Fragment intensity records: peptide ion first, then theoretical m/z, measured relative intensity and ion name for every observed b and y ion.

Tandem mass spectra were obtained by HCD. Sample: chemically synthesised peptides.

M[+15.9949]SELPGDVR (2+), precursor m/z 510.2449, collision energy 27
175.119	2	y1
235.075	35	b2
272.148	9	y5^2+
274.187	39	y2
328.690	2	y6^2+
364.117	38	b3
446.236	4	y4
477.201	14	b4
543.289	100	y5
656.373	26	y6
746.303	1	b7
785.415	17	y7
872.447	9	y8

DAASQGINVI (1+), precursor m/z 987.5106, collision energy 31
187.071	36	b2
231.170	5	y2
258.108	48	b3
345.140	27	b4
345.213	5	y3
473.199	22	b5
530.221	100	b6
643.305	28	b7
757.348	17	b8
856.416	41	b9

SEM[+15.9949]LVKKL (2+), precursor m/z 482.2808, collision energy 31
132.102	42	y1
217.082	100	b2
260.197	90	y2
364.117	53	b3
374.243	54	y6^2+
388.292	65	y3
477.201	41	b4
487.360	38	y4
600.444	42	y5
747.480	40	y6
832.460	22	b7

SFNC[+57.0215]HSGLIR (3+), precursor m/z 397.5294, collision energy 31
175.119	36	y1
235.108	7	b2
288.203	15	y2
341.703	36	y6^2+
401.287	6	y3
421.719	25	y7^2+
458.309	32	y4
478.740	32	y8^2+
545.341	100	y5
552.274	11	y9^2+
682.399	57	y6
842.430	11	y7

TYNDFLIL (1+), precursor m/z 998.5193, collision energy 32
245.186	6	y2
265.118	53	b2
379.161	23	b3
494.188	100	b4
641.257	36	b5
754.341	27	b6
867.425	6	b7

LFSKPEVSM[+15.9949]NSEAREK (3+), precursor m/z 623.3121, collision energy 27
147.113	4	y1
261.160	20	b2
490.727	4	y8^2+
503.294	8	y4
534.243	8	y9^2+
583.777	4	y10^2+
632.336	8	y5
696.825	96	y12^2+
719.368	8	y6
760.872	12	y13^2+
804.388	100	y14^2+
833.411	12	y7
877.923	28	y15^2+

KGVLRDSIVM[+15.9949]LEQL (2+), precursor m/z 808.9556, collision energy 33
132.102	8	y1
186.124	2	b2
260.160	34	y2
285.192	4	b3
378.722	3	b7^2+
389.203	6	y3
398.276	3	b4
435.264	9	b8^2+
484.798	33	b9^2+
502.287	4	y4
554.377	6	b5
558.316	100	b10^2+
614.858	36	b11^2+
649.323	3	y5
669.404	13	b6
679.379	44	b12^2+
743.408	18	b13^2+
756.436	7	b7
869.520	25	b8
968.589	46	b9
1115.624	22	b10
1228.708	9	b11
1357.751	14	b12

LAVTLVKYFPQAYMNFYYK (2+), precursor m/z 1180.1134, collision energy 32
147.113	16	y1
185.128	29	b2
284.197	25	b3
310.176	26	y2
385.245	59	b4
473.239	22	y3
498.329	46	b5
597.397	18	b6
620.308	16	y4
734.351	27	y5
865.391	22	y6
881.919	12	y13^2+
888.555	39	b8
943.997	10	b16^2+
1028.455	17	y7
1035.624	28	b9
1099.492	17	y8
1324.603	100	y10
1331.772	8	b12
1471.672	43	y11
1634.735	30	y12
1762.830	27	y13
1861.898	8	y14

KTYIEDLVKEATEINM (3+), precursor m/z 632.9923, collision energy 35
150.058	100	y1
230.150	13	b2
264.101	78	y2
377.185	4	y3
393.213	7	b3
506.297	15	b4
610.332	7	b10^2+
635.340	11	b5
645.851	8	b11^2+
696.374	7	b12^2+
750.367	16	b6
760.896	20	b13^2+
817.438	7	b14^2+
863.451	16	b7
874.459	5	b15^2+
962.519	36	b8
1090.614	3	b9
1219.657	1	b10